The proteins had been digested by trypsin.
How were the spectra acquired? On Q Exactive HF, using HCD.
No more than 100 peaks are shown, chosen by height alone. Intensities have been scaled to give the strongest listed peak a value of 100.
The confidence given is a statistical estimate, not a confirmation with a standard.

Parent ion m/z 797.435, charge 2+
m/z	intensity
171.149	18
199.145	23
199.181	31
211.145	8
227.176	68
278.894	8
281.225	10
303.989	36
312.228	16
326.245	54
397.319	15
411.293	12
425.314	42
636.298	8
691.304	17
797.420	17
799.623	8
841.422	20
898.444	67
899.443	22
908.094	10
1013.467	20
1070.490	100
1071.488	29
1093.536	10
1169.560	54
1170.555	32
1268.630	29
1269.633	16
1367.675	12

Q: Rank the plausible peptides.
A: LIVVVGDGPGFYTTR
Confidence: confident

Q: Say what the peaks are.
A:
y7	841.422
y8	898.444
y9	1013.467
y10	1070.490
y11	1169.560
y12	1268.630
b2	227.176
b3	326.245
b4	425.314
a2	199.181
a4	397.319
internal VV-CO	171.149
internal VV	199.145
internal IVV	312.228
y8+i	899.443
y10+i	1071.488
y11+i	1170.555
y12+i	1269.633

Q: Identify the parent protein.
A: Trifunctional enzyme subunit alpha, mitochondrial (hadhaa, A7YT47), residues 533 to 547.

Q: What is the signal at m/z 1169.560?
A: The ion y11 gives the peak at m/z 1169.560; it corresponds to the last 11 residues (VGDGPGFYTTR), charge 1+.

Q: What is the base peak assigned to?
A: m/z 1070.490 is identified as y10, representing the last 10 residues (GDGPGFYTTR), charge 1+.

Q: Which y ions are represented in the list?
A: y7, y8, y9, y10, y11 and y12.